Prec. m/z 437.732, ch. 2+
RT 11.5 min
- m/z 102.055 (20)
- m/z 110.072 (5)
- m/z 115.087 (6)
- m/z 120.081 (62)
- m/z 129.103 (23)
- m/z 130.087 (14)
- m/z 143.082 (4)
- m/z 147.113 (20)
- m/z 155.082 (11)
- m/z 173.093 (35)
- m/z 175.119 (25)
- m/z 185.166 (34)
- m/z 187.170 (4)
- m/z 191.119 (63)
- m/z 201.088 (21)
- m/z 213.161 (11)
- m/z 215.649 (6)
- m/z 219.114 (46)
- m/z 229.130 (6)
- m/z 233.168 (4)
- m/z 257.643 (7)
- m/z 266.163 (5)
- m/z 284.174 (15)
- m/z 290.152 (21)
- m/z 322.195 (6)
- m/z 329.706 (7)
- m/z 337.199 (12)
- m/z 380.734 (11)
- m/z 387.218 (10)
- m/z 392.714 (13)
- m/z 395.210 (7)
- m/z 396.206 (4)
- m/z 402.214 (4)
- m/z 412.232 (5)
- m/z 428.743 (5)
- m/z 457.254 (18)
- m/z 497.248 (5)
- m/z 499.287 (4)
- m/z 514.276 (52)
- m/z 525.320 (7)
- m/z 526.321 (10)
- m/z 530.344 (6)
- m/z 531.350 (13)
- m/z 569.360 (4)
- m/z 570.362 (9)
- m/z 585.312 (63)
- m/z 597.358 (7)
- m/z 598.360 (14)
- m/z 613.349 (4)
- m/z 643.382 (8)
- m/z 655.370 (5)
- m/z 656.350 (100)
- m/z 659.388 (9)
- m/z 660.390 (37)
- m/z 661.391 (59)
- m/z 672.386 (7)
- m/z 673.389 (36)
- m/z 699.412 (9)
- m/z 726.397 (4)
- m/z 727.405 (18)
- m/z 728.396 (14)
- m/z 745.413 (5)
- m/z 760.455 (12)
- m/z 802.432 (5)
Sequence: AFAAGPQGR (confidence 0.99)
PTMs: none
Chemical formula: C38H59N13O11
Monoisotopic mass: 873.4457 Da
Backbone bonds with an ion: 6 of 8
Stretches of unproven order: P6-G8
Fragment annotation: internal-AA-CO at 115.087, imm. F at 120.081, internal-AA at 143.082, internal-GP at 155.082, y1 at 175.119, a2 at 191.119, b2 at 219.114, y4(2+) at 229.130, y5(2+) at 257.643, b3 at 290.152, y8(2+) at 402.214, y4 at 457.254, b6-H2O at 497.248, y5 at 514.276, y6 at 585.312, y7 at 656.350

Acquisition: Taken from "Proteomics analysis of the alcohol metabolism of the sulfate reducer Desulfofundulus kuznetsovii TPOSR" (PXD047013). Sample origin: Desulfofundulus sp. TPOSR. The sample: strain: TPOSR (DSM 110707); genome: GCF_011393055.1; material: cells; treatment: lactate (20 mM) as electron donor; time: mid-exponential phase. The digesting enzyme was trypsin. These are HCD spectra acquired on Orbitrap Exploris 480.